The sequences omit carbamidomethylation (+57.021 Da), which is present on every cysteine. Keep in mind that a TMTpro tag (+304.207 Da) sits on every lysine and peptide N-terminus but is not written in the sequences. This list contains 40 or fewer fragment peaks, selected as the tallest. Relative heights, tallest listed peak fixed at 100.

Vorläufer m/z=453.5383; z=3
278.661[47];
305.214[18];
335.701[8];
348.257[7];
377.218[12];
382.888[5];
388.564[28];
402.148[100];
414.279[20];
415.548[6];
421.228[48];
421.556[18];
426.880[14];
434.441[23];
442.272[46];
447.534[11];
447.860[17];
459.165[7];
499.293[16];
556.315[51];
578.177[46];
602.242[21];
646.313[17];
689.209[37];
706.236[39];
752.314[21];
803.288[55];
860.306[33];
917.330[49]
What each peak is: [(578.18, "y3"), (706.24, "y4"), (803.29, "y5"), (402.15, "y5++"), (860.31, "y6"), (917.33, "y7"), (459.17, "y7++"), (442.27, "b1"), (499.29, "b2"), (556.32, "b3"), (278.66, "b3++"), (689.21, "y4-NH3"), (414.28, "a1"), (447.53, "parent-H2O+++"), (447.86, "parent-NH3+++"), (305.21, "whole tag")]
Sequence: HGGPQY[Phospho]CR [99%]
Molecular formula: C48[13C]7H85N16[15N]2O18PS | Theoretical neutral mass: 1357.5923 Da | Share of listed intensity explained: 72% | Protein match: Prostaglandin E synthase (PTGES, O14684) | Species: Homo sapiens

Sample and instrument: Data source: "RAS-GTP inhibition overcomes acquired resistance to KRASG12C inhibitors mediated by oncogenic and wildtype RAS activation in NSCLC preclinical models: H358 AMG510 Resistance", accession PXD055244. The sample material stems from Homo sapiens. The sample: strain: NCI-H358; material: cells; mixed: parental and AMG510-resistant cells, untreated or AMG510-treated, 3 replicates each. The proteins underwent trypsin digestion. Acquisition instrument: Q Exactive.